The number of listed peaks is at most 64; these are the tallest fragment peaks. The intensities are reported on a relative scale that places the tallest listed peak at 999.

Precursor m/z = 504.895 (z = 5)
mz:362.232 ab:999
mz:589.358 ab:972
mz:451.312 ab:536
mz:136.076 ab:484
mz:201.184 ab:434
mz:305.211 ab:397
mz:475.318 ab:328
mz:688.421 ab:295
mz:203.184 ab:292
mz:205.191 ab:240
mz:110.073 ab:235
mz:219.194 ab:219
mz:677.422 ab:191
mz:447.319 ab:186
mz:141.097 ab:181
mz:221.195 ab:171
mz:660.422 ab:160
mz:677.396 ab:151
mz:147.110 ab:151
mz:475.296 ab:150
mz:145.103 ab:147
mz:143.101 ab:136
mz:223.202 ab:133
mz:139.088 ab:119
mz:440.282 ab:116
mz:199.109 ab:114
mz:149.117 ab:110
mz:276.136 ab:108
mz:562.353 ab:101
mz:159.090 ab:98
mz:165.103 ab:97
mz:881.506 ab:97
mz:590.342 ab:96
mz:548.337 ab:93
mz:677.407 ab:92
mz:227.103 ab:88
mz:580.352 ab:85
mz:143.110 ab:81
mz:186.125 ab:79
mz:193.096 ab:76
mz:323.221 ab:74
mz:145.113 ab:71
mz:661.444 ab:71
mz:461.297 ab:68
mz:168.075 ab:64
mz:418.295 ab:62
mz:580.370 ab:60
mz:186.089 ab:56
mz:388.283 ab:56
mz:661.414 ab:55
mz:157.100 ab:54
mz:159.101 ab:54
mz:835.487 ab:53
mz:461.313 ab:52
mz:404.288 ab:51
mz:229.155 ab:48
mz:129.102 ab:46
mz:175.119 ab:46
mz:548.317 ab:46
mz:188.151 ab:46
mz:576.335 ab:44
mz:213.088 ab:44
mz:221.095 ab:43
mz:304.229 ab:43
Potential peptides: {"[+304.2054]-GINVFQGYLK[+304.2054]DPEK[+304.2054]": "very high"}
Chemical formula: C95[13C]21H186N27[15N]3O31
Calculated mass: 2519.4516 Da
Share of listed intensity explained: 47%
Bond coverage: 8 of 13
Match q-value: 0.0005
Organism: Felis catus
Measured neutral mass: 2519.439 Da
Order not shown by the fragments: Q6-D11
Fragment annotation:
451.31,y1
580.35,y2
677.41,y3
362.23,b1
475.32,b2
589.36,b3
688.42,b4
835.49,b5
562.35,y2-H2O
447.32,a2
660.42,a4
661.41,internal LK[+304.2054]D
136.08,immonium Y
305.21,cleaved tag

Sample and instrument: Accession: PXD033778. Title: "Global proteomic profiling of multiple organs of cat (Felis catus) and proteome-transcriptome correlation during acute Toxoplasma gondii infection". The sample was prepared from Felis catus. Sample details: time: 7 days post-infection. Cleaved with trypsin. Note that the instrument was TripleTOF 5600.